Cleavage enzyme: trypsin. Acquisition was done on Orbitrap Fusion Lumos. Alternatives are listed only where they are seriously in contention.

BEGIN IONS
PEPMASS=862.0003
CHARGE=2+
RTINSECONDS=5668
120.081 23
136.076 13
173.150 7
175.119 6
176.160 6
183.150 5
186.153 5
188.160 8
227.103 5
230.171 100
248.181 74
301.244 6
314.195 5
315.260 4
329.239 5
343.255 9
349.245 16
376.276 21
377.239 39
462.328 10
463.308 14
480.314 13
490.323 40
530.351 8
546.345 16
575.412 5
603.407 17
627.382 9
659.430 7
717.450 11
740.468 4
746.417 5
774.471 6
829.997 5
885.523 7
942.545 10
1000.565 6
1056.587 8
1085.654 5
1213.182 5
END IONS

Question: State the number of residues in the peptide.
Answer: 11 amino acid residues.

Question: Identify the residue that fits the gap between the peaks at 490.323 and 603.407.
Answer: The spacing comes out at 113.084. That corresponds to leucine or isoleucine (L/I), residue mass 113.084.

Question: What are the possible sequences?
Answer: (tmt)-FLINGPEIM(ox)SK(tmt)
Confidence in the match: 0.98

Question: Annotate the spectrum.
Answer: 120.08 F immonium; 230.17 whole tag; 349.25 a1; 376.28 y1; 377.24 b1; 462.33 a2; 463.31 y2; 490.32 b2; 546.35 y3-CH4SO; 575.41 a3; 603.41 b3; 659.43 y4-CH4SO; 717.45 b4; 774.47 b5; 830.00 precursor-CH4SO++; 885.52 y6-CH4SO; 942.55 y7-CH4SO; 1000.57 b7; 1056.59 y8-CH4SO